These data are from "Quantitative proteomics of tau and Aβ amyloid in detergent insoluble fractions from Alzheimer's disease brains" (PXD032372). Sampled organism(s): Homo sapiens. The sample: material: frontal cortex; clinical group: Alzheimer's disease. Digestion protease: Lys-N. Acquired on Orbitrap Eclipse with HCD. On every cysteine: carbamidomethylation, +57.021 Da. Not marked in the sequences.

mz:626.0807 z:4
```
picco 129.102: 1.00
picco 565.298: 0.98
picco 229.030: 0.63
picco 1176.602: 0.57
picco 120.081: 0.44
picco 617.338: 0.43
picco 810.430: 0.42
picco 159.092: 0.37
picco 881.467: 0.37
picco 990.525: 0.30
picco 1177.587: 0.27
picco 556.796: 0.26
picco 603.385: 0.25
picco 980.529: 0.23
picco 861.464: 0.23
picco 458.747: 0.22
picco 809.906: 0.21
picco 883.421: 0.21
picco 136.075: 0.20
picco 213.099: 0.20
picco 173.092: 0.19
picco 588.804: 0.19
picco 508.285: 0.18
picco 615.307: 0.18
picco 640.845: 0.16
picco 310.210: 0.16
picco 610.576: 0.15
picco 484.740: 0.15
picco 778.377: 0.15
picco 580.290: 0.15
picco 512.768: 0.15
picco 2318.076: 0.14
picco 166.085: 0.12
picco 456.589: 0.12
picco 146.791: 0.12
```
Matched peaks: y5 603.385 | y7 +EE 861.464 | y8 +E 990.525 | y9 +W 1176.602 | y9++ 588.804 | b9++ 458.747 | b10++ +V 508.285 | b11++ +N 565.298 | y1-H2O 129.102 | y9-NH3++ 580.290 | b11-NH3++ 556.796 | imm F 120.081 | imm W 159.092
Peptide call: KTKTSQGNAVNPVWEEEPIVFK (90%)
PTMs: none; Elemental formula: C113H177N29O35; Calculated monoisotopic mass: 2500.2962 Da; Mass error: -1.0 ppm; Backbone bonds with an ion: 7 of 21; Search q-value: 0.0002; Protein match: 1-phosphatidylinositol 4,5-bisphosphate phosphodiesterase beta-1 (PLCB1, Q9NQ66); Observed mass: 2500.294 Da; Residues whose order the peaks leave open: K1-A9, P12-V13, P18-K22